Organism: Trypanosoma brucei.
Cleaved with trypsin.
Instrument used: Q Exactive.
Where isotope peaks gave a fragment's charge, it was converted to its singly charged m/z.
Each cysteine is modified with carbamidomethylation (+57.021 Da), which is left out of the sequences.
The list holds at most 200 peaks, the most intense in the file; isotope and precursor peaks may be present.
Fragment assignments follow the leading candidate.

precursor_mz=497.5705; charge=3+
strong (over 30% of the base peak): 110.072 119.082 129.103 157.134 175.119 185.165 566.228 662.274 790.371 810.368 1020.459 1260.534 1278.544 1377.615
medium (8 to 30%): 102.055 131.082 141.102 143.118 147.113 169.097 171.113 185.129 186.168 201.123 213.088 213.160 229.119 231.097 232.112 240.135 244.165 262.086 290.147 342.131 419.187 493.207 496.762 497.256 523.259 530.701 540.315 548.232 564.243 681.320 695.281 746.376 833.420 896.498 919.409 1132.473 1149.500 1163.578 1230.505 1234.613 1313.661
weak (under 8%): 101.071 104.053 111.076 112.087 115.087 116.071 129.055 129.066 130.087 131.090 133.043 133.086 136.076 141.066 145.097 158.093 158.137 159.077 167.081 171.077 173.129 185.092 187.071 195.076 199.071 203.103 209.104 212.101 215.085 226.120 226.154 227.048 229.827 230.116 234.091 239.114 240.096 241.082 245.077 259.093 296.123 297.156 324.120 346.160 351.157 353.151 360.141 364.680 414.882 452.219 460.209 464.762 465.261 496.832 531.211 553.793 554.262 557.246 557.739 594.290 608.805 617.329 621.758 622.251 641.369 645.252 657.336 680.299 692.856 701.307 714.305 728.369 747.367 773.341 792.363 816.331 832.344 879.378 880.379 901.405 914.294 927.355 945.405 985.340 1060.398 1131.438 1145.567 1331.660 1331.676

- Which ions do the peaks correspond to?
  y1 (175.119), y2 (290.147), y3 (419.187), y4 (548.232), y5 (662.274), y6 (790.371), y7 (919.409), y7++ (460.209), y8 (1020.459), y9 (1149.500), y10 (1278.544), y11 (1377.615), b2 (213.160), y1-NH3 (158.093), y4-NH3 (531.211), y5-NH3 (645.252), y6-NH3 (773.341), y7-H2O (901.405), y9-NH3 (1132.473), y10-H2O (1260.534), y11-H2O++ (680.299), a2 (185.165), int VE-CO (201.123), int ET-CO (203.103), int ET-H2O (213.088), int VE (229.119), int ET (231.097), int EE-H2O (241.082), int ED (245.077), int EE (259.093), int EET-H2O (342.131), int EET (360.141), Imm-E (102.055), Imm-R-NH3 (112.087), a2 13C (186.168)

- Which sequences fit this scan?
  LVEETEKNEEDR (prob. 99%)

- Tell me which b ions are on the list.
  b2.

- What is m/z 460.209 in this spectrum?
  The ion observed at m/z 460.209 is y7++. It represents the last 7 residues (EKNEEDR), charge 2+.

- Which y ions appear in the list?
  y1, y2, y3, y4, y5, y6, y7, y8, y9, y10 and y11.

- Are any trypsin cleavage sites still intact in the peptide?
  It contains 1, located after K7.